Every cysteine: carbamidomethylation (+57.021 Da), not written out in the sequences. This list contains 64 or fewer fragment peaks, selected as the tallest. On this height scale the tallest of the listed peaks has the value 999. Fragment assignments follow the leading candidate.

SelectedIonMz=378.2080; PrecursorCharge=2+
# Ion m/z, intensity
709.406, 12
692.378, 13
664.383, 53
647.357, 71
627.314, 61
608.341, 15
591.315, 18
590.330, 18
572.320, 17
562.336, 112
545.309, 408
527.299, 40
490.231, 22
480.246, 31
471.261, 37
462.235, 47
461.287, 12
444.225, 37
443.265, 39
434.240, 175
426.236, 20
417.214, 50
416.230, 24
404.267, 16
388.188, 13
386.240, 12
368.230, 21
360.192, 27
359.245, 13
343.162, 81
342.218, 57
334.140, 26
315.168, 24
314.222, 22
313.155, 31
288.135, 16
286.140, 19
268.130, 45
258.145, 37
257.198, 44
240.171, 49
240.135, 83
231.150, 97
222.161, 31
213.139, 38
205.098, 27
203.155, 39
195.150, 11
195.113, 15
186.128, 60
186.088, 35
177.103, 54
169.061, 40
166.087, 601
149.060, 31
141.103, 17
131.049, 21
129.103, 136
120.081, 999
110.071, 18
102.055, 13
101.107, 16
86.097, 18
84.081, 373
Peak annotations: 166.087 y1 +F, 313.155 y2 +F, 627.314 y6, 386.240 b4, 443.265 b5 +G, 590.330 b6 +F, 368.230 b4-H2O, 426.236 b5-NH3, 572.320 b6-H2O, 101.107 a1, 562.336 a6, 240.135 internal LGS-H2O, 258.145 internal LGS, 315.168 internal LGSG, 84.081 imm. K-NH3, 86.097 imm. L/I, 120.081 imm. F
Match: KLGSGFF
Estimated confidence: 65%
Alternatives: nothing close
Precursor neutral mass: 754.401 Da

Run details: Species of origin: Caenorhabditis elegans. Experimental condition: strain: syp-4::ha(ie29); gfp::cosa-1(meIs8); genotype: HA-tagged SYP-4, GFP-tagged COSA-1; material: meiotic nuclei from germline; time: young adult (48 hours after L1); medium: peptone-enriched nematode growth medium with E. coli OP50; treatment: bait: anti-HA antibody (SYP-4::HA); extract: anti-HA immunoprecipitation, in-gel digestion. The protease used was chymotrypsin.